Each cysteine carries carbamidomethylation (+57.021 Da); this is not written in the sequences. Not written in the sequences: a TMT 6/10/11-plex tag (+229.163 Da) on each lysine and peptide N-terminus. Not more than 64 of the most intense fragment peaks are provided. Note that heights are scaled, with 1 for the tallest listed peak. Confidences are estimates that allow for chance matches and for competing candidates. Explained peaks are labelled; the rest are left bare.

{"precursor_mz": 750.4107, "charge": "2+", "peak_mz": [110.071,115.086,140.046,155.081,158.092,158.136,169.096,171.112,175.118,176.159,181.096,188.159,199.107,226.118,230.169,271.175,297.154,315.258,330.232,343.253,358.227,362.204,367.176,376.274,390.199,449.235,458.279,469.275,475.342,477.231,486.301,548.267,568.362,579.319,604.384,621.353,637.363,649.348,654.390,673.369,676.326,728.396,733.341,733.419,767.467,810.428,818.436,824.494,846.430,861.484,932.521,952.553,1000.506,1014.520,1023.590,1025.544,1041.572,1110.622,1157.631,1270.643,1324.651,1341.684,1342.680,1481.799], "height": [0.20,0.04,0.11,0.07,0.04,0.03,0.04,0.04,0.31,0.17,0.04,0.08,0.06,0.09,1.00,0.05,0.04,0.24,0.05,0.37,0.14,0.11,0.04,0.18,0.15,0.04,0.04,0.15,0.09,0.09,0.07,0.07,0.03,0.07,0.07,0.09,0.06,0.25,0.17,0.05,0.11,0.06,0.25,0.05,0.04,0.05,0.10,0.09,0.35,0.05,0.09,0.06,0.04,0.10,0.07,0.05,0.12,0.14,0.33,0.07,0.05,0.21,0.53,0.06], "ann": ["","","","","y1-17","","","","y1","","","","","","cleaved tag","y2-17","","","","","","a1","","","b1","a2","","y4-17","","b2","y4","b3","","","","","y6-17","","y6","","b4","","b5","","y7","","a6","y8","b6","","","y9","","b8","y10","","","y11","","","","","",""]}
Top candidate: CSAQGLPAPTIR - 99%
Formula: C61[13C]4H111N18[15N]O19S | Theoretical neutral mass: 1498.8129 Da | Error: -4.0 ppm | Share of listed intensity explained: 45% | Backbone bonds with an ion: 8 of 11 | Taxon: Nematostella vectensis | Precursor neutral mass: 1498.807 Da | Order not fixed by the main ion series: P7-A8, P9-I11

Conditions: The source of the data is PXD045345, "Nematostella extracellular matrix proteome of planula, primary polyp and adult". Taxon: Nematostella vectensis. Sample details: material: decellularized mesoglea (extracellular matrix). Proteolytic enzyme: trypsin. Instrument: Q Exactive.